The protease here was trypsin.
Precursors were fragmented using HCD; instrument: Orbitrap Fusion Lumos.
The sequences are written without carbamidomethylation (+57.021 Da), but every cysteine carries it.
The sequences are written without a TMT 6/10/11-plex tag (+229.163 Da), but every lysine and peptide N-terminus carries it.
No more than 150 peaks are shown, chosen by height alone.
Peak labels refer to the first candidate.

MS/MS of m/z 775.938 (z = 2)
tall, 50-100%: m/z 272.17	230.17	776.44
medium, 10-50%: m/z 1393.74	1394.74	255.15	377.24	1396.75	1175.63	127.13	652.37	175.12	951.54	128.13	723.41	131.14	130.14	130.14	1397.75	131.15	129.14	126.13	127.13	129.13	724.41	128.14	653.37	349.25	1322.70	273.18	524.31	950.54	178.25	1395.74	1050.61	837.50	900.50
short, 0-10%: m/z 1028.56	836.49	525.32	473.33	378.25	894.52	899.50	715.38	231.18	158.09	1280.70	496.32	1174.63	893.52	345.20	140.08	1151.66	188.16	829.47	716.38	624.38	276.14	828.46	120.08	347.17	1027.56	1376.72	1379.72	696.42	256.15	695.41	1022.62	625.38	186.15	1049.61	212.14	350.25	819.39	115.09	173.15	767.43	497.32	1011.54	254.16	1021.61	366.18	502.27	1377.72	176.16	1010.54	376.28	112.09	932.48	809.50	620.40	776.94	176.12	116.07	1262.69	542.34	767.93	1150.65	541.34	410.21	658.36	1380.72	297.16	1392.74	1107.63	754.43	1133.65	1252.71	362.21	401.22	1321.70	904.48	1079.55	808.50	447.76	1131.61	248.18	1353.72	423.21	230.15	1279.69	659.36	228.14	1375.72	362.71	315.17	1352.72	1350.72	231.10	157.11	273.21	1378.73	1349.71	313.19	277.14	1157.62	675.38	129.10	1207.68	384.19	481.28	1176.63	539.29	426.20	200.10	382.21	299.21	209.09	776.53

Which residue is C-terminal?
Arginine, written R.

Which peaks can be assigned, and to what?
- 175.12: y1+ +R
- 272.17: y2+ +P
- 401.22: y3+ +E
- 502.27: y4+ +T
- 658.36: y6+ +GV
- 715.38: y7+ +G
- 828.46: y8+ +L
- 899.50: y9+ +A
- 1027.56: y10+ +Q
- 1174.63: y11+ +F
- 377.24: b1+ +F
- 524.31: b2+ +F
- 652.37: b3+ +Q
- 723.41: b4+ +A
- 836.49: b5+ +L
- 893.52: b6+ +G
- 950.54: b7+ +G
- 1049.61: b8+ +V
- 1150.65: b9+ +T
- 1279.69: b10+ +E
- 157.11: y1-H2O+
- 158.09: y1-NH3+
- 254.16: y2-H2O+
- 255.15: y2-NH3+
- 384.19: y3-NH3+
- 1010.54: y10-NH3+
- 349.25: a1+
- 496.32: a2+
- 624.38: a3+
- 695.41: a4+
- 808.50: a5+
- 1021.61: a8+
- 200.10: internal QA
- 228.14: internal LGG
- 231.10: internal TE
- 276.14: internal FQ
- 313.19: internal QAL
- 315.17: internal GGVT
- 347.17: internal FQA
- 112.09: Imm-R-NH3
- 120.08: Imm-F
- 230.17: cleaved tag
- 126.13: reporter ion
- 127.13: reporter ion
- 127.13: reporter ion
- 128.13: reporter ion
- 128.14: reporter ion
- 129.13: reporter ion
- 129.14: reporter ion
- 130.14: reporter ion
- 130.14: reporter ion
- 131.14: reporter ion
- 131.15: reporter ion
- 176.12: y1+ M+1
- 231.18: cleaved tag M+1
- 256.15: y2-NH3+ M+1
- 273.18: y2+ M+1
- 277.14: internal FQ M+1
- 350.25: a1+ M+1
- 378.25: b1+ M+1
- 497.32: a2+ M+1
- 525.32: b2+ M+1
- 625.38: a3+ M+1
- 653.37: b3+ M+1
- 659.36: y6+ M+1
- 716.38: y7+ M+1
- 724.41: b4+ M+1
- 1011.54: y10-NH3+ M+1

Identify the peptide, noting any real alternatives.
FFQALGGVTEPR [0.99]

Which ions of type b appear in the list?
b1, b2, b3, b4, b5, b6, b7, b8, b9 and b10.